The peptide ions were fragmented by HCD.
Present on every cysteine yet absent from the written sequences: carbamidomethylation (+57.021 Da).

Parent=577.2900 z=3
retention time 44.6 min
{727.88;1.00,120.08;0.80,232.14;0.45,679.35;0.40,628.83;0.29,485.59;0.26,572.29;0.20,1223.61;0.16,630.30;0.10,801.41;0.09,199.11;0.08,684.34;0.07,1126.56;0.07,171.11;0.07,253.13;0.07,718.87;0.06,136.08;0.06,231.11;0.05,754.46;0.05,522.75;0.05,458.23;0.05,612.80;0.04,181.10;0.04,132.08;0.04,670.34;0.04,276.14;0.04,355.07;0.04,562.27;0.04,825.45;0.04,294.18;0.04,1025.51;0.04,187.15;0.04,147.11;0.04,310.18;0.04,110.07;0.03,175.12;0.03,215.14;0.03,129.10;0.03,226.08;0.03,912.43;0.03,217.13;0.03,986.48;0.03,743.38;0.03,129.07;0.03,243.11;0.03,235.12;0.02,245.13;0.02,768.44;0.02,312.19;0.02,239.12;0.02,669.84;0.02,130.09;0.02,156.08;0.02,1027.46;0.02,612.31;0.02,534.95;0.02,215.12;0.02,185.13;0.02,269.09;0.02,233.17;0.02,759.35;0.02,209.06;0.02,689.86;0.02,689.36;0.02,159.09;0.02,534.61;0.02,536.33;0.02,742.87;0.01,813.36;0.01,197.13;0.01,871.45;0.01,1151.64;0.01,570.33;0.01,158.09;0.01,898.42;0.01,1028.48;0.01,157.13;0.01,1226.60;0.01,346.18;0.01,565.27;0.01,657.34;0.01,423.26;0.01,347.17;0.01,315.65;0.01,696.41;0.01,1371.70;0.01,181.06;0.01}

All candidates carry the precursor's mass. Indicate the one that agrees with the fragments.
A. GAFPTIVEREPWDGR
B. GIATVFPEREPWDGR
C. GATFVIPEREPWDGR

A; GAFPTIVEREPWDGR. Matched b and y ions stand at 15 for A, 9 for B and 10 for C.

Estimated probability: 90%
Interpreted peaks: [(120.08, "immonium F"), (129.07, "b2"), (158.09, "y1-NH3"), (159.09, "immonium W"), (171.11, "internal-PT-CO"), (175.12, "y1"), (181.10, "internal-PT-H2O"), (187.15, "internal-TI-CO"), (197.13, "internal-TI-H2O"), (199.11, "internal-PT"), (215.12, "y2-NH3"), (215.14, "internal-TI"), (217.13, "internal-FP-CO"), (232.14, "y2"), (245.13, "internal-FP"), (276.14, "b3"), (294.18, "internal-PTI-H2O"), (312.19, "internal-PTI"), (315.65, "y5²⁺"), (346.18, "internal-FPT"), (347.17, "y3"), (458.23, "y7²⁺"), (485.59, "y12³⁺"), (522.75, "y8²⁺"), (534.61, "y13³⁺"), (534.95, "y13³⁺ 13C"), (572.29, "y9²⁺"), (628.83, "y10²⁺"), (630.30, "y5"), (670.34, "y11-H2O²⁺"), (679.35, "y11²⁺"), (696.41, "internal-PTIVER"), (718.87, "y12-H2O²⁺"), (727.88, "y12²⁺"), (759.35, "y6"), (801.41, "y13²⁺"), (898.42, "y7-NH3"), (1027.46, "y8-NH3")]